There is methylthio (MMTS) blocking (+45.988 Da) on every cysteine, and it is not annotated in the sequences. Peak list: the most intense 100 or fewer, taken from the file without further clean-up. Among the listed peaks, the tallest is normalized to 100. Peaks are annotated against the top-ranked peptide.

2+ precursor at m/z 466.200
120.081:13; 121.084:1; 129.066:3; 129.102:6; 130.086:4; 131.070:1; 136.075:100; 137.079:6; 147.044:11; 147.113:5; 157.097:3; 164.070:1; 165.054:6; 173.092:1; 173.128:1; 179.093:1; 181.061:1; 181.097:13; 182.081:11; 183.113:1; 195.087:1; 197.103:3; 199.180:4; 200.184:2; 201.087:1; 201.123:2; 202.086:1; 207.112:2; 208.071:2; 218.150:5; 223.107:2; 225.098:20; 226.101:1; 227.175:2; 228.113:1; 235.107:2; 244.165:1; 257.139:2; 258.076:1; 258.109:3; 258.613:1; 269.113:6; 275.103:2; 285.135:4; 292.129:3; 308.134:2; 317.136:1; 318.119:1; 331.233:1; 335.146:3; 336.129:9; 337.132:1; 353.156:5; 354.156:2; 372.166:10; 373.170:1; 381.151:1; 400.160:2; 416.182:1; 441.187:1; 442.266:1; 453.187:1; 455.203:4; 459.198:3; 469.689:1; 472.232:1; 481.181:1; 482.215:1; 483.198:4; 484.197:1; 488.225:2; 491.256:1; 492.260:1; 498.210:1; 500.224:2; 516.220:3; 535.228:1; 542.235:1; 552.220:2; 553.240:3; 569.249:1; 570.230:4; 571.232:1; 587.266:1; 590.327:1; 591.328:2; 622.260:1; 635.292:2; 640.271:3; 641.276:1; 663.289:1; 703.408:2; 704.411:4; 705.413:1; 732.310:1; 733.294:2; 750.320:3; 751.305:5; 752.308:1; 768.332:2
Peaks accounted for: 182.081: y1, 269.113: y2, 416.182: y3, 553.240: y4, 640.271: y5, 768.332: y6, 292.129: b2, 516.220: b4, 663.289: b5, 750.320: b6, 164.070: y1-H2O, 535.228: y4-H2O, 622.260: y5-H2O, 751.305: y6-NH3, 275.103: b2-NH3, 498.210: b4-H2O, 732.310: b6-H2O, 733.294: b6-NH3, 488.225: a4, 635.292: a5, 197.103: int. SH-CO, 207.112: int. FS-CO, 225.098: int. SH, 235.107: int. FS, 257.139: int. HF-CO, 285.135: int. HF, 335.146: int. QSH-H2O, 353.156: int. QSH, 354.156: int. SHF-H2O, 372.166: int. SHF, 459.198: int. SHFS, 500.224: int. QSHF, 120.081: imm(F), 136.075: imm(Y), 121.084: imm(F) iso1, 137.079: imm(Y) iso1, 226.101: int. SH iso1, 373.170: int. SHF iso1, 641.276: y5 iso1, 752.308: y6-NH3 iso1
Match: YQSHFSY
Est. probability: 99%
Chemical formula: C44H54N10O13 | Bond coverage: 6 of 6 | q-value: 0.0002 | Specificity: one end was not made by the enzyme | Order not shown by the fragments: none

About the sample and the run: In terms of species, the sample is from Marchantia polymorpha. Protease for the digest: trypsin. MS2 spectra: HCD, acquired on Orbitrap Exploris 480.